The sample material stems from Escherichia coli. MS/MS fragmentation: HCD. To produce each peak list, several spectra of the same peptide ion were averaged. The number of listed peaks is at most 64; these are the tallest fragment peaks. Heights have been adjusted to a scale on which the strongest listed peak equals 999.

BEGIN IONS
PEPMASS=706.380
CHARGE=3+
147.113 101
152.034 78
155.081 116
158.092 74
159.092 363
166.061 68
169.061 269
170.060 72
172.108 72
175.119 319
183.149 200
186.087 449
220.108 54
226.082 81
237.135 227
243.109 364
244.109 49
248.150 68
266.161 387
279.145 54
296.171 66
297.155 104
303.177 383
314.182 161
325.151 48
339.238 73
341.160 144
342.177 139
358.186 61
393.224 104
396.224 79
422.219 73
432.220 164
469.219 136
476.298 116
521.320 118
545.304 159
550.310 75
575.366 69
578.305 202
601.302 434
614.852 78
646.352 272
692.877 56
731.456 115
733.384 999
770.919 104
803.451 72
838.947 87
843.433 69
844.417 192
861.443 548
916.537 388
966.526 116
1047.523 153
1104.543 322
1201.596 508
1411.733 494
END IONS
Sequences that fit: {"GQGVVHKPIPGWQSTLEQR": "99%"}
Calculated monoisotopic mass: 2116.1178 Da; Protein's organism: Escherichia coli; Residues the ladder does not order: G1-Q2
Labelled peaks: 155.081 is internal-PG | 158.092 is a2+ | 159.092 is imm(W) | 169.061 is b2-NH3+ | 175.119 is y1+ | 186.087 is b2+ | 226.082 is b3-NH3+ | 237.135 is internal-VH | 243.109 is b3+ | 244.109 is internal-GW | 266.161 is internal-HK | 303.177 is y2+ | 314.182 is a4+ | 325.151 is b4-NH3+ | 339.238 is internal-KPI | 341.160 is internal-PGW | 342.177 is b4+ | 358.186 is y6-H2O++ | 393.224 is b8-H2O++ | 422.219 is y7-H2O++ | 432.220 is y3+ | 469.219 is internal-PGWQ | 476.298 is internal-HKPI | 545.304 is y4+ | 550.310 is a6+ | 578.305 is b6+ | 601.302 is y10++ | 646.352 is y5+ | 692.877 is b13++ | 733.384 is y6+ | 803.451 is b8+ | 838.947 is y14++ | 844.417 is y7-NH3+ | 861.443 is y7+ | 916.537 is b9+ | 966.526 is y17++ | 1047.523 is y8+ | 1104.543 is y9+ | 1201.596 is y10+ | 1411.733 is y12+